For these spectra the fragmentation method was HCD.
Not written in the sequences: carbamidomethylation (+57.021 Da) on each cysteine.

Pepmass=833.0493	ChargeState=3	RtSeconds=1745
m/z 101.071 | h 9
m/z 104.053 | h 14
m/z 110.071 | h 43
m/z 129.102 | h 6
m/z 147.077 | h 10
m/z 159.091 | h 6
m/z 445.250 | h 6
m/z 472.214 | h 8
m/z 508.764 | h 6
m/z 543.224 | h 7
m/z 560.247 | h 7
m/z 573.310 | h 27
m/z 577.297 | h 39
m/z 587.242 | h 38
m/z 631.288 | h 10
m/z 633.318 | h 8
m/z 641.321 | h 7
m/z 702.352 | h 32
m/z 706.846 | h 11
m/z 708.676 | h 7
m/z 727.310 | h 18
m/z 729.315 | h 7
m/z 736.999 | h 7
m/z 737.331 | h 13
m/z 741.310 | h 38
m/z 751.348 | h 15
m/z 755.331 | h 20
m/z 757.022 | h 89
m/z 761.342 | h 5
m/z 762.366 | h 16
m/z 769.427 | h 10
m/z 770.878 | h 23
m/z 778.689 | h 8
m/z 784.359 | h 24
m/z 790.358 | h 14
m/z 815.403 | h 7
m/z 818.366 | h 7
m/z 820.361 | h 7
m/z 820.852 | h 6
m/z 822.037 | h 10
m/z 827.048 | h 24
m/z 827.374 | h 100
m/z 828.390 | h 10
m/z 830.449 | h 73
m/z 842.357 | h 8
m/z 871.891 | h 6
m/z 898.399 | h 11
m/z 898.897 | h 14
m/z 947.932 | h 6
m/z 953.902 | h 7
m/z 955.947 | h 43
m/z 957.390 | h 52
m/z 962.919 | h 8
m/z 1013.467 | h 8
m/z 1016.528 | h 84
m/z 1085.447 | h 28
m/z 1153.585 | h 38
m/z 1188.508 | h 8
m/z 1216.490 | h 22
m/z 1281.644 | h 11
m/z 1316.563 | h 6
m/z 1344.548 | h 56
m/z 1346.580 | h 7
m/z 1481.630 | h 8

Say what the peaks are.
* 147.077 = y1
* 445.250 = y4
* 573.310 = y5
* 702.352 = y6
* 830.449 = y7
* 1016.528 = y8
* 508.764 = y8(2+)
* 1153.585 = y9
* 577.297 = y9(2+)
* 1281.644 = y10
* 641.321 = y10(2+)
* 706.846 = y11(2+)
* 770.878 = y12(2+)
* 828.390 = y13(2+)
* 955.947 = y16(2+)
* 1013.467 = y17(2+)
* 757.022 = y19(3+)
* 472.214 = b4
* 587.242 = b5
* 755.331 = b7
* 842.357 = b8
* 957.390 = b9
* 1085.447 = b10
* 543.224 = b10(2+)
* 1216.490 = b11
* 1344.548 = b12
* 741.310 = b13(2+)
* 898.399 = b15(2+)
* 962.919 = b16(2+)
* 762.366 = y12-NH3(2+)
* 953.902 = b16-H2O(2+)
* 827.048 = precursor-H2O(3+)
* 827.374 = precursor-NH3(3+)
* 101.071 = immonium Q
* 104.053 = immonium M
* 110.071 = immonium H
* 159.091 = immonium W
* 898.897 = b15(2+) isotope

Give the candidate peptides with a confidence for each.
[Acetyl]-ADSRDPASDQMQHWKEQRAAQ, probability 99%